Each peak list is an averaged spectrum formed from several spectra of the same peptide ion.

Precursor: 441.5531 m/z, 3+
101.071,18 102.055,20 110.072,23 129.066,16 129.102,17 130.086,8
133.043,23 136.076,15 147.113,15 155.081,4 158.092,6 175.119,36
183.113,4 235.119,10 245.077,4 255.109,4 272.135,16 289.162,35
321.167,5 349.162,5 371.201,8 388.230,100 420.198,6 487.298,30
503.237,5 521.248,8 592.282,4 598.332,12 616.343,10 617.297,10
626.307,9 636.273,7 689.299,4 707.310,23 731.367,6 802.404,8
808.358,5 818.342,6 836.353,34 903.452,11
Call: AGGPHTADEVVNR [99%]
Modified residues: none | Calculated monoisotopic mass: 1321.6375 Da
Matched peaks:
  175.119 y1
  289.162 y2
  388.230 y3
  487.298 y4
  616.343 y5
  731.367 y6
  802.404 y7
  903.452 y8
  626.307 y12(2+)
  129.066 b2
  420.198 b5
  521.248 b6
  592.282 b7
  707.310 b8
  836.353 b9
  272.135 y2-NH3
  371.201 y3-NH3
  598.332 y5-H2O
  617.297 y12-H2O(2+)
  503.237 b6-H2O
  689.299 b8-H2O
  818.342 b9-H2O
  101.071 a2
  158.092 a3
  808.358 a9
  155.081 int. GP
  235.119 int. PH
  245.077 int. DE
  349.162 int. GGPH
  102.055 Imm-E
  110.072 Imm-H

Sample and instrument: The material is from Escherichia coli. For these spectra the fragmentation method was HCD.